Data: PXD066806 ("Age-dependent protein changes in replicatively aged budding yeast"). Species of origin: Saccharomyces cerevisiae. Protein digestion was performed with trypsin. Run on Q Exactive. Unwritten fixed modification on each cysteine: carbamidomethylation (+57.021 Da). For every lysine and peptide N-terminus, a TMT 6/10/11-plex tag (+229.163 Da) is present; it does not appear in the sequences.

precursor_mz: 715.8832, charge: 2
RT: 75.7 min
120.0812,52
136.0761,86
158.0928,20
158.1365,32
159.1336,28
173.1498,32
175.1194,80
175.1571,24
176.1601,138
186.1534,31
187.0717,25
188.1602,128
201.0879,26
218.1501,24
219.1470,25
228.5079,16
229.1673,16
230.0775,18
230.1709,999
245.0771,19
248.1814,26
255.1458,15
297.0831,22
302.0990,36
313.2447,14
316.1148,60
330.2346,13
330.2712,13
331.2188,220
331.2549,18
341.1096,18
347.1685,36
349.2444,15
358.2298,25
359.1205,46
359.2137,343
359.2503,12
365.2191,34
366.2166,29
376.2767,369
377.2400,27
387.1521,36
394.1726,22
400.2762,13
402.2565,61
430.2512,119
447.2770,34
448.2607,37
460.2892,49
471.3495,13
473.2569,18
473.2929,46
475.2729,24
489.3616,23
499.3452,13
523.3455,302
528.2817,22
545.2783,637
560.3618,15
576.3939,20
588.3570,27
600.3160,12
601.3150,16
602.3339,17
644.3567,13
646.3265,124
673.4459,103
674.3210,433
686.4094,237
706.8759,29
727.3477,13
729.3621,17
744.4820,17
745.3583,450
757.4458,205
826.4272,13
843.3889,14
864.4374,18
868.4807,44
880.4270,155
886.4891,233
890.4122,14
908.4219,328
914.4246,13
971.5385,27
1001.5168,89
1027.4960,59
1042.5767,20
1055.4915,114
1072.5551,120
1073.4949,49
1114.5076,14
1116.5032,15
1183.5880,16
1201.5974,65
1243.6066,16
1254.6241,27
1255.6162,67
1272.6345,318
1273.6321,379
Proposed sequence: EADEAYFK
Chance of being right: 99%
Modifications: only the fixed ones
Formula: C60[13C]8H101N11[15N]2O20
Theoretical neutral mass: 1429.7495 Da
Matched intensity: 70%
Species: Saccharomyces cerevisiae
Observed mass: 1429.752 Da
Residues whose order the peaks leave open: none
Peak assignments:
m/z 230.1709: tag ion
m/z 545.2783: b3
m/z 745.3583: b5
m/z 674.3210: b4
m/z 376.2767: y1
m/z 359.2137: b1
m/z 908.4219: b6
m/z 523.3455: y2
m/z 686.4094: y3
m/z 886.4891: y5
m/z 331.2188: a1
m/z 757.4458: y4
m/z 880.4270: a6
m/z 646.3265: a4
m/z 1072.5551: y7
m/z 430.2512: b2
m/z 1055.4915: b7
m/z 1001.5168: y6
m/z 136.0761: imm. Y
m/z 402.2565: a2
m/z 316.1148: ADE internal
m/z 1027.4960: a7
m/z 120.0812: imm. F
m/z 868.4807: y5-H2O
m/z 387.1521: ADEA internal
m/z 706.8759: precursor-H2O^2
m/z 201.0879: EA internal
m/z 187.0717: AD internal
m/z 245.0771: DE internal
m/z 890.4122: b6-H2O
m/z 727.3477: b5-H2O
m/z 359.2503: y1-NH3